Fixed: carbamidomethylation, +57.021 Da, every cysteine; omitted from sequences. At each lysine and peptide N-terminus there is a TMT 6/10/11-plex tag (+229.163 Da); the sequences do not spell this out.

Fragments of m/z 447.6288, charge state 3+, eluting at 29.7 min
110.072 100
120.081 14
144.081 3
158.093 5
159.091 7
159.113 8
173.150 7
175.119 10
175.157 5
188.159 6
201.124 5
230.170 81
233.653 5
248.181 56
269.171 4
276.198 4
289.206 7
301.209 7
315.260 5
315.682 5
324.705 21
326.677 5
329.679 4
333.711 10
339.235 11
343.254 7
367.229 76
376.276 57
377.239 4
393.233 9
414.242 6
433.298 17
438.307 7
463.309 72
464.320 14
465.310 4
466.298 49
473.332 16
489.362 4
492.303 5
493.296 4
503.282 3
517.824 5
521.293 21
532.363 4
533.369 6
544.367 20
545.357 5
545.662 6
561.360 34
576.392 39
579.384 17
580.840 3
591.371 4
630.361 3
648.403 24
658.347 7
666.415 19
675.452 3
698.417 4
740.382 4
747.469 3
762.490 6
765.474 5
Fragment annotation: 376.276 y1 +K | 463.309 y2 +S | 576.392 y3 +L | 762.490 y5 +SV | 367.229 b1 +H | 466.298 b2 +V | 233.653 b2²⁺ | 579.384 b3 +L | 666.415 b4 +S | 333.711 b4²⁺ | 648.403 b4-H2O | 324.705 b4-H2O²⁺ | 747.469 b5-H2O | 339.235 a1 | 438.307 a2 | 201.124 int(LS) | 110.072 H immonium | 230.170 tag ion
Ranking:
1) HVLSVLSK (confident)
Mods: only the fixed ones
Elemental formula: C56[13C]8H111N13[15N]2O15
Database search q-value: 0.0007
Protein match: Glutathione synthetase (GSS, P48637)
Residues: 165-172
Species: Homo sapiens
Precursor neutral mass: 1339.865 Da

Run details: Organism(s): Homo sapiens. Sample details: run type: fraction series; material: synovial tissue; mixed groups: rheumatoid arthritis pools and osteoarthritis pools; extract: high pH reversed-phase peptide fraction. enzyme=trypsin. The instrument in this experiment was Q Exactive; ions were fragmented by HCD.